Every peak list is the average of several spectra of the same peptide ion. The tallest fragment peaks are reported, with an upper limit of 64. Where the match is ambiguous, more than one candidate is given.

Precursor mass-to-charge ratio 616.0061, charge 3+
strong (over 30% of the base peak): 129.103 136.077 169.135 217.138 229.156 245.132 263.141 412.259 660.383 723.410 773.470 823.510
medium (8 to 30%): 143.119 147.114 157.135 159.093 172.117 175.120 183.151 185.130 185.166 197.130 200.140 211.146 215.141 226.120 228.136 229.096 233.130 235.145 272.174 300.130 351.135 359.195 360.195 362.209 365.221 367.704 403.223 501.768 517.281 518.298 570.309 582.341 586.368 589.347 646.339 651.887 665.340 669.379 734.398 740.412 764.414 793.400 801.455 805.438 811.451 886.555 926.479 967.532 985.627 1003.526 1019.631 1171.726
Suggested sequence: MLNNAMSVVILAAGKGTR
Probability correct: 99%
Chemical formula: C78H140N24O23S2 | Explained intensity: 27% | Bond coverage: 9 of 17 | Source protein: Bifunctional protein GlmU (glmU, P0ACC7) | Protein's organism: Escherichia coli
Identified fragments:
175.120 y1
217.138 a2
245.132 b2
300.130 int NNA
586.368 y12²⁺
589.347 y6
651.887 y13²⁺
660.383 y7
773.470 y8
801.455 y16²⁺
886.555 y9
985.627 y10
1171.726 y12

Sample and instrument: Origin (species): Escherichia coli. Peptide fragmentation: HCD.